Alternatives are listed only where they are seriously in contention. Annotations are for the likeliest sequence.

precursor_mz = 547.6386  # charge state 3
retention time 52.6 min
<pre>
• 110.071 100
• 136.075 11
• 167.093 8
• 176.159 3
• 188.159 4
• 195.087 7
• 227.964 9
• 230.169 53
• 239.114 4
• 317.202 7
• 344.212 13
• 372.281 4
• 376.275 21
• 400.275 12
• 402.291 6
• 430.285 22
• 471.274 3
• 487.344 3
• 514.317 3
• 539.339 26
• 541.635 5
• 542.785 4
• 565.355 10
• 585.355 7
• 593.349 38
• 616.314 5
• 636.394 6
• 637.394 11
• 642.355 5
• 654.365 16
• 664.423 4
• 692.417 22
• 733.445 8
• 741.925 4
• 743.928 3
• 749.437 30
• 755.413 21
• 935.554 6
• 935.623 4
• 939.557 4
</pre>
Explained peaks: 376.275 (y1 +K[+229.1629]) | 539.339 (y2 +Y) | 654.365 (y3 +D) | 755.413 (y4 +T) | 317.202 (b1 +[+229.1629]-S) | 430.285 (b2 +L) | 593.349 (b3 +Y) | 692.417 (b4 +V) | 749.437 (b5 +G) | 542.785 (b8-H2O++) | 402.291 (a2) | 565.355 (a3) | 664.423 (a4) | 541.635 (parent-H2O+++) | 167.093 (internal GH-CO) | 195.087 (internal GH) | 239.114 (internal HT) | 110.071 (Imm-H) | 136.075 (Imm-Y) | 230.169 (intact tag)
Ranked matches:
* [+229.1629]-SLYVGHTDYK[+229.1629], probability 0.99
PTMs: a TMT 6/10/11-plex tag on the N-terminus and a TMT 6/10/11-plex tag on K10; Monoisotopic mass: 1639.8976 Da; Precursor mass error: -2.2 ppm; Intensity explained: 78%; Bond coverage: 9 of 9; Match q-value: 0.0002; Order taken from the database: none

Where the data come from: The sample was obtained from Drosophila melanogaster. Conditions of this sample: material: embryos; time: 18-24 h after egg laying; extract: anti-HA immunoprecipitation; mixed conditions: BRWD3-HA IP and Oregon-R control IP, 3 replicates each. Proteolysis: trypsin. How were the spectra acquired? On Orbitrap Fusion, using HCD.